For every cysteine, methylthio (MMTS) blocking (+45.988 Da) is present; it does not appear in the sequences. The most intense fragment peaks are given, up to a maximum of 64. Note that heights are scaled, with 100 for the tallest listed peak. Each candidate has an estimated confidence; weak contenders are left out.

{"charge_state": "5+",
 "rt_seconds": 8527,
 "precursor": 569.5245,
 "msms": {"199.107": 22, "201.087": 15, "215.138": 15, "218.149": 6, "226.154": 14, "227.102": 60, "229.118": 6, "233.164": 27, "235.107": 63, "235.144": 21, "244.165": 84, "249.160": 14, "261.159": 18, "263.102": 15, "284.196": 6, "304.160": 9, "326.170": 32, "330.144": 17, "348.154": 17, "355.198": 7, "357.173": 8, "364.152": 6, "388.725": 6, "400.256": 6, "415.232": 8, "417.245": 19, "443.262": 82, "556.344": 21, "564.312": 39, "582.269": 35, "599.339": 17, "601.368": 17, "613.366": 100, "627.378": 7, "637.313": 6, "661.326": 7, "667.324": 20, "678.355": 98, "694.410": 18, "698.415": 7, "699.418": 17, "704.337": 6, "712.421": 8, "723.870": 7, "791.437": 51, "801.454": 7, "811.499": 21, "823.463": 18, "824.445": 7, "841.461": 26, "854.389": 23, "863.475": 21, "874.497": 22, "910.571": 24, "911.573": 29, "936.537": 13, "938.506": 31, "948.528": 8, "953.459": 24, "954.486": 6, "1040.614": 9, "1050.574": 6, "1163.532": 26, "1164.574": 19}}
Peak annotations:
* 244.165 = y2
* 443.262 = y4
* 556.344 = y5
* 613.366 = y6
* 599.339 = b5
* 712.421 = b6
* 841.461 = b7
* 226.154 = y2-H2O
* 355.198 = y3-NH3
* 694.410 = b6-H2O
* 824.445 = b7-NH3
* 936.537 = b8-H2O
* 1050.574 = b18-H2O²⁺
* 215.138 = a2
* 948.528 = precursor³⁺
* 284.196 = int(LGI)
* 364.152 = int(FES)
Proposed sequence: EIKEVIELPVKHPELFESLGIAQPK
Est. probability: 90%
Modifications: none; Error: +0.6 ppm; Share of listed intensity explained: 31%; Cleavages seen: 7 of 24; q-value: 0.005; From protein: 26S proteasome regulatory subunit 8 homolog (RPT6, Q01939); Measured neutral mass: 2842.586 Da

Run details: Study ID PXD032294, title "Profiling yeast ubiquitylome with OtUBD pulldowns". organism=Saccharomyces cerevisiae. The proteins had been digested by trypsin. The mass spectrometer was Q Exactive.